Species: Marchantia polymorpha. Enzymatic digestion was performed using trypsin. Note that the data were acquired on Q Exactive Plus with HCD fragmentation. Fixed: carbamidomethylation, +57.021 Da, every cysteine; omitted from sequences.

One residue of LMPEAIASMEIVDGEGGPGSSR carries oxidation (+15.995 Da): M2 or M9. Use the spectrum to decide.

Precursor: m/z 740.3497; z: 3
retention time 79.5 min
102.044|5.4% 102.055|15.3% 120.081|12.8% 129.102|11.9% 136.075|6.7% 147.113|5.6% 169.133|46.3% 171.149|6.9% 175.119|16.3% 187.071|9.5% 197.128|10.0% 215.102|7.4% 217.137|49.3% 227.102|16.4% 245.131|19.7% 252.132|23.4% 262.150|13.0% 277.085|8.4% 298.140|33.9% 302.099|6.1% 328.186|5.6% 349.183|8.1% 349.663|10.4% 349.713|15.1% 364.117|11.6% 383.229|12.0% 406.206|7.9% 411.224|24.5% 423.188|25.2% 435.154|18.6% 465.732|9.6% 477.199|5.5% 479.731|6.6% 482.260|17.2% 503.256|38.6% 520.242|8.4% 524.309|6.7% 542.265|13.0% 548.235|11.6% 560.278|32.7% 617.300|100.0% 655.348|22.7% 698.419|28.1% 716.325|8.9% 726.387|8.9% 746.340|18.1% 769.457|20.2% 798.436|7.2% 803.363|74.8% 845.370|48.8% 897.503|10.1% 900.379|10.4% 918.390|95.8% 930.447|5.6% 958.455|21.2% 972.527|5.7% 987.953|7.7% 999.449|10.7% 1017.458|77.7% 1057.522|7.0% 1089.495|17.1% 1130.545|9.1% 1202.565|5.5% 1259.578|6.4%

Fits M9, not M2: b2 at 245.131, b6 at 655.348 and b7 at 726.387. The modification lies on M9, hence LMPEAIASM(+15.99)EIVDGEGGPGSSR.

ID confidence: high
Peak identities:
617.300: y7
918.390: y10
1017.458: y11
803.363: y9
217.137: a2
503.256: y5
298.140: int PEA
560.278: y6
411.224: int PEAI
252.132: y5++
655.348: b6
245.131: b2
435.154: int ASM(+15.99)E
746.340: y8
482.260: int PEAIA
1089.495: b10
227.102: int PE
175.119: y1
102.055: imm E
542.265: b5
262.150: y2
364.117: int SM(+15.99)E
999.449: y11-H2O
900.379: y10-H2O
187.071: int GE
1130.545: y12
726.387: b7
277.085: int M(+15.99)E
349.183: y3
406.206: y4
987.953: y20++
215.102: int VD
1259.578: y13
302.099: int DGE
328.186: int IVD
477.199: int SM(+15.99)EI